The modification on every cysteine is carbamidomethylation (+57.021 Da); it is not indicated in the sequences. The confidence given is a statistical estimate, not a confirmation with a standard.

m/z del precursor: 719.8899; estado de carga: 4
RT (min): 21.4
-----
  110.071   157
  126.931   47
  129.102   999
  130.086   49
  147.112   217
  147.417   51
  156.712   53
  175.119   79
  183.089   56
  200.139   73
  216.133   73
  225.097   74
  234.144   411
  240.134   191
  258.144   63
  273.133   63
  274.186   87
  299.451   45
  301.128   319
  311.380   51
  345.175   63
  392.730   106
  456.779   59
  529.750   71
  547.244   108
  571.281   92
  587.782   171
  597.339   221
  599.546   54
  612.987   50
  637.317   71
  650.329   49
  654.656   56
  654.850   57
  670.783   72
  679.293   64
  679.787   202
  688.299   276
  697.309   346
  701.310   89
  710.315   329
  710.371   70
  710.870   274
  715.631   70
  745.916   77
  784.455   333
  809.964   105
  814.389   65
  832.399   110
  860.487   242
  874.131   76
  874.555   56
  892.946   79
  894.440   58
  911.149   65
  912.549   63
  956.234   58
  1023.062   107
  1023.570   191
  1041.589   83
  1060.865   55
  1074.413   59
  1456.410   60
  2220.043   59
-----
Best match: KESKEETPEVTKVNHVEKPPKVESK
Chance of being right: 99%
Precursor error: +0.5 ppm
Share of listed intensity explained: 48%
Bonds covered: 12 of 24
Protein match: Microtubule-associated protein 1B (MAP1B, P46821)
Location: 559-583
Species: Homo sapiens
Order not fixed by the main ion series: K1-E2, K4-T7, P8-E9, V13-V16, P19-E23
Marked peaks: 129.102 (y1-H2O), 234.144 (y2), 784.455 (y7), 860.487 (y15(2+)), 147.112 (y1), 240.134 (b2-H2O), 1023.570 (y9-H2O), 110.071 (imm. H), 832.399 (b7), 1023.062 (y18(2+)), 392.730 (y7(2+)), 809.964 (y14(2+)), 1041.589 (y9), 745.916 (y13(2+)), 216.133 (y2-H2O), 529.750 (b9(2+)), 715.631 (parent-NH3(4+)), 814.389 (b7-H2O), 345.175 (b3), 912.549 (y8), 258.144 (b2), 456.779 (y8(2+)), 130.086 (y1-NH3)

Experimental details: The sample is from Homo sapiens. Experimental condition: method: strong cation exchange fractionation; extract: strong cation exchange peptide fraction; fraction: SCX fraction X. Enzymatic digestion was performed using trypsin. Method used for fragmentation: HCD.